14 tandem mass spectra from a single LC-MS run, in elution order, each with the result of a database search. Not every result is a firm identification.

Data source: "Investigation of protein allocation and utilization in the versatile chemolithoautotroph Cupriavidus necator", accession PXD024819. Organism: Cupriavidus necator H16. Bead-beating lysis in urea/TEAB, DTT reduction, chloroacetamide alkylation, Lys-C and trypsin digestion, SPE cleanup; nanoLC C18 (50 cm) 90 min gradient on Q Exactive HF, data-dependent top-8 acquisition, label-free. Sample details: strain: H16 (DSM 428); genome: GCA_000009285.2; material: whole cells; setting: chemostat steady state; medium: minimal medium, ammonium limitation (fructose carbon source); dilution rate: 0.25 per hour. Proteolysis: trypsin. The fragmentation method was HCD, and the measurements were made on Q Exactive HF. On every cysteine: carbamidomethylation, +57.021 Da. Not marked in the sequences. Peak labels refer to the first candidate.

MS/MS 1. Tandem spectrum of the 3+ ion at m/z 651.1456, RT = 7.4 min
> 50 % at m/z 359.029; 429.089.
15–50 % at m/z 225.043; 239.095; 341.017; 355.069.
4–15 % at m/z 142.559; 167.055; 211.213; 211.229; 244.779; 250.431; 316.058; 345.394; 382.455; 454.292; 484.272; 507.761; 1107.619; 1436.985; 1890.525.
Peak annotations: no assignments
Rank 1: unidentified

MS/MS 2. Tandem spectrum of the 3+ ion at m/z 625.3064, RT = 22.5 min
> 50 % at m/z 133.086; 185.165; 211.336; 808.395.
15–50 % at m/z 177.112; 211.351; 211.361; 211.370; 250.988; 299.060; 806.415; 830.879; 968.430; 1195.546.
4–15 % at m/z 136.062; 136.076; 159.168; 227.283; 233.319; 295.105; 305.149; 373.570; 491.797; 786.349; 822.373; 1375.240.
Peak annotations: no assignments
Rank 1: no peptide assigned

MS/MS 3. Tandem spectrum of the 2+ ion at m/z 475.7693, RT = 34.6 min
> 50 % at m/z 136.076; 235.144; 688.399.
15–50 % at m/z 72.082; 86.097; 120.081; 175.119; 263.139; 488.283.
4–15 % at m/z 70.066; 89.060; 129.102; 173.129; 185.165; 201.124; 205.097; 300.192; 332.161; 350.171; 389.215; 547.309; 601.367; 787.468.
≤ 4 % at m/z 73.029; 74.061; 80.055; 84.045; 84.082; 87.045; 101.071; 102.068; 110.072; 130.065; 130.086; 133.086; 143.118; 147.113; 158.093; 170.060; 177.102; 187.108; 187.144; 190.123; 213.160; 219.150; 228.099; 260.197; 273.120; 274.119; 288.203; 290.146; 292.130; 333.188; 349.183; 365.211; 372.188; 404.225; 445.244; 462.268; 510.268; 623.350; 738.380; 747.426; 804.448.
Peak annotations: no assignments
Rank 1: no reliable match

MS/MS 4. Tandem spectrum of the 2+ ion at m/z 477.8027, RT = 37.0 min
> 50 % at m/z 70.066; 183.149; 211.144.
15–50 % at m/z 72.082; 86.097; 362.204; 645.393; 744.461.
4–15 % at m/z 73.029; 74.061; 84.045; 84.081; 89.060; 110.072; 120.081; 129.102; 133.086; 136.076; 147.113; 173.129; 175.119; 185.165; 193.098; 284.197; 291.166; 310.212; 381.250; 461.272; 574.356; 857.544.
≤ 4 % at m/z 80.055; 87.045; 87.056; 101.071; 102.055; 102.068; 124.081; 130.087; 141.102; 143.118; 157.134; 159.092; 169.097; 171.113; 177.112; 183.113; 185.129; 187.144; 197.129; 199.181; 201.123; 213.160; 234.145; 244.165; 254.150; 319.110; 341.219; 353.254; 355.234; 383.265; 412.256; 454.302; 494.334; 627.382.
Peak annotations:
147.11 y1 +K
234.15 y2 +S
291.17 y3 +G
362.20 y4 +A
461.27 y5 +V
574.36 y6 +I
645.39 y7 +A
744.46 y8 +V
857.54 y9 +L
211.14 b2 +PL
310.21 b3 +V
381.25 b4 +A
494.33 b5 +I
129.10 y1-H2O
130.09 y1-NH3
627.38 y7-H2O
183.15 a2
353.25 a4
143.12 int VA-CO
157.13 int AI-CO
171.11 int VA
185.13 int AI
185.17 int LV-CO
213.16 int LV
284.20 int LVA
341.22 int IVAG
355.23 int AIVA
383.27 int VAIV
70.07 imm. P
72.08 imm. V
84.08 imm. K-NH3
86.10 imm. L/I
Rank 1: PLVAIVAGSK
Conf.: high
Residues the ladder does not order: none

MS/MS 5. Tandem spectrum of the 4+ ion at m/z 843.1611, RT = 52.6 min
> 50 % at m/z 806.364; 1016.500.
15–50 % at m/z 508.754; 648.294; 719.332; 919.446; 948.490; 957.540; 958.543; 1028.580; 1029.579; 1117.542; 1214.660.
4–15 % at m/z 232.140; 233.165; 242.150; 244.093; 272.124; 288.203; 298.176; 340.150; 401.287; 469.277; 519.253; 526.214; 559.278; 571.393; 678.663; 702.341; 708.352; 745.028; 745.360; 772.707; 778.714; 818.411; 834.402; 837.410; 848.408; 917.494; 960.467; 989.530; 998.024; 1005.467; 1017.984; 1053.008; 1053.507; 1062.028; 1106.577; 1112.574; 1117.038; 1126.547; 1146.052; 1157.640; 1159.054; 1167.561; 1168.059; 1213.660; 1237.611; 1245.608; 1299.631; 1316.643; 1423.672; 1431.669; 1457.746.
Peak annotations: no assignments
Rank 1: no reliable match

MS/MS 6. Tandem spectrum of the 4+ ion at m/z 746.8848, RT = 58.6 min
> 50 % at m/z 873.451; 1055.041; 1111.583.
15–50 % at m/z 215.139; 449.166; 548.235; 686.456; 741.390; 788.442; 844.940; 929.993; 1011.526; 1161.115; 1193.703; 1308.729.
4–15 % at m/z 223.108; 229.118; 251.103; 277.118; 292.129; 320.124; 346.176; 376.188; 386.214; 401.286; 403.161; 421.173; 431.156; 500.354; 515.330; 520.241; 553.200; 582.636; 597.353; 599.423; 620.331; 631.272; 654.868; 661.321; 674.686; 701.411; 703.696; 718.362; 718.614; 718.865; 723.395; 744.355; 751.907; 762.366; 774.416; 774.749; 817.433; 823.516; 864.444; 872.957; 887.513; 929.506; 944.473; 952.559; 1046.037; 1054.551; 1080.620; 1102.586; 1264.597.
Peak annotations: no assignments
Rank 1: unknown

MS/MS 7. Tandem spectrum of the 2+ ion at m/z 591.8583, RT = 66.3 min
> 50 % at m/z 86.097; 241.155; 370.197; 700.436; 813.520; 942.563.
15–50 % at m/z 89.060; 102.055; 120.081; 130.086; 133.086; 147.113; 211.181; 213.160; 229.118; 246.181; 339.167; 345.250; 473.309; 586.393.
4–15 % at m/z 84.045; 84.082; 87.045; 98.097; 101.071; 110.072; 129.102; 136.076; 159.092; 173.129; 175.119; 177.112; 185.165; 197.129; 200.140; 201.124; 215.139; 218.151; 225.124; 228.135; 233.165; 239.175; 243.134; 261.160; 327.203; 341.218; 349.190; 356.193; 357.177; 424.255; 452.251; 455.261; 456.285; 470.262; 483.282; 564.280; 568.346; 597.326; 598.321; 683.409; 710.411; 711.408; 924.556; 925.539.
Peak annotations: no assignments
Rank 1: unknown

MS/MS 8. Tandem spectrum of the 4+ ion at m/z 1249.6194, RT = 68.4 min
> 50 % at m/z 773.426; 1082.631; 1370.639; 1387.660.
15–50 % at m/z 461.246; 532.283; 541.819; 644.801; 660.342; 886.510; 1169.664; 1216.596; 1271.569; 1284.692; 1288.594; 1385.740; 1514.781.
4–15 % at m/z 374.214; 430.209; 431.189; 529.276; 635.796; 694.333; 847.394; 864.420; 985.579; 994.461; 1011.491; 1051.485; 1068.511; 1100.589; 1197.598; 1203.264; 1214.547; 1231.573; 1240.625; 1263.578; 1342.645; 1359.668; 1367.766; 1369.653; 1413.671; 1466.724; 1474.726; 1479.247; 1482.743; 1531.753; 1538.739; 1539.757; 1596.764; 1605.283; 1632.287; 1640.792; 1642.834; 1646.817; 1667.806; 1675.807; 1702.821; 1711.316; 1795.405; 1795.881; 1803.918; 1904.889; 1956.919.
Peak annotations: no assignments
Rank 1: not identified

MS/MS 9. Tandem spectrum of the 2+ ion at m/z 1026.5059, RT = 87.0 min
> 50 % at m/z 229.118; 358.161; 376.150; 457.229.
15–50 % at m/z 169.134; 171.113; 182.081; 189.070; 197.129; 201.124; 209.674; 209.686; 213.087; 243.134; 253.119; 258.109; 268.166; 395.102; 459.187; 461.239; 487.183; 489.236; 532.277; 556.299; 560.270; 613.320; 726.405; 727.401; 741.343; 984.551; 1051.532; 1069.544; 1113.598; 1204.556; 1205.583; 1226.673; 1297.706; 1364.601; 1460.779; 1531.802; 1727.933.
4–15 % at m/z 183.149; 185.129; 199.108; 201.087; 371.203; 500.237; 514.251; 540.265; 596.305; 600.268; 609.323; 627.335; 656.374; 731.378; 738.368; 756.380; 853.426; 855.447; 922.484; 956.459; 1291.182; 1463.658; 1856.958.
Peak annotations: no assignments
Rank 1: unassigned

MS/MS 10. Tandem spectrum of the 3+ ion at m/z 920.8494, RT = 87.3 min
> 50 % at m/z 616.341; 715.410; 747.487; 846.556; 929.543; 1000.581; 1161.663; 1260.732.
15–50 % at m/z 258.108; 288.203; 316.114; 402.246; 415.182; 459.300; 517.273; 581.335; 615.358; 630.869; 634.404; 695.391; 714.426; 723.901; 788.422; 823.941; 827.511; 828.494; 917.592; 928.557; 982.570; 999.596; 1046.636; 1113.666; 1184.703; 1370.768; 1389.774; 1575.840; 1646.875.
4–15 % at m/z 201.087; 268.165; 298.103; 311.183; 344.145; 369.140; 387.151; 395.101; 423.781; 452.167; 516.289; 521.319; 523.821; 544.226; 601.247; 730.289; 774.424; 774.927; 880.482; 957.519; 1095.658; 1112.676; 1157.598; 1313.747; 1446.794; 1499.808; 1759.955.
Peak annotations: no assignments
Rank 1: not identified

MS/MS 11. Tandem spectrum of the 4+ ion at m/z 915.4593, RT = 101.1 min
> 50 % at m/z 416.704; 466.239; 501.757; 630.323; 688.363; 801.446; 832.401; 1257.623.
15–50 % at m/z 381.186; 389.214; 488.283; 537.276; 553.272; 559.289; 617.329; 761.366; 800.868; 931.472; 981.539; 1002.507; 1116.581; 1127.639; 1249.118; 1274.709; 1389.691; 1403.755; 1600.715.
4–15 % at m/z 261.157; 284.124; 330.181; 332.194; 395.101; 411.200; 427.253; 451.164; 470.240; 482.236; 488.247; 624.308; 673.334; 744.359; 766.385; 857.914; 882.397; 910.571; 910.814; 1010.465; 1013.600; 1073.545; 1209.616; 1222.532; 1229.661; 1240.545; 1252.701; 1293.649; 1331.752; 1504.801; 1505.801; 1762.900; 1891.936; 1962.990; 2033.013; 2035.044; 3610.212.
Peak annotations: no assignments
Rank 1: none found

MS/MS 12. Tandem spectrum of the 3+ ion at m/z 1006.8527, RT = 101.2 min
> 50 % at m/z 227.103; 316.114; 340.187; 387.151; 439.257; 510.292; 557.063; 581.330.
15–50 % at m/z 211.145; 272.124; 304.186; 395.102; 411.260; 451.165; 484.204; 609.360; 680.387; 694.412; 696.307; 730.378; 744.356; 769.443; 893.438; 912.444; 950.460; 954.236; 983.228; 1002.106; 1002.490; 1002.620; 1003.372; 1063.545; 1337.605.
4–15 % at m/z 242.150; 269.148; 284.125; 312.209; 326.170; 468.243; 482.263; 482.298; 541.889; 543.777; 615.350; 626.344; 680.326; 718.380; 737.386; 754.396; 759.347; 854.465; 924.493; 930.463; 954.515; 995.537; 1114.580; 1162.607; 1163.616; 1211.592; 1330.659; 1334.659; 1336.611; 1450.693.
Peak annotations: no assignments
Rank 1: unknown

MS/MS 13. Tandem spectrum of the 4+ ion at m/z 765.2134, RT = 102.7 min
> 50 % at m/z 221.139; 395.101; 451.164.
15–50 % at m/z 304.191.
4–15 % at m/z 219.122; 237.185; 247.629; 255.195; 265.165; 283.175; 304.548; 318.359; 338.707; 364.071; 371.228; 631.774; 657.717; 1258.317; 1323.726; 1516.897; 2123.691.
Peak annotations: no assignments
Rank 1: none found

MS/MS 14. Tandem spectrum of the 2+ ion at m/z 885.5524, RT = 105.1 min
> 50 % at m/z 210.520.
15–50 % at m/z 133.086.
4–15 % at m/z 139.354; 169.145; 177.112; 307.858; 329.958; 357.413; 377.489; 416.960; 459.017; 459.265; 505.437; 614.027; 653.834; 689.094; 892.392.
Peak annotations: no assignments
Rank 1: none found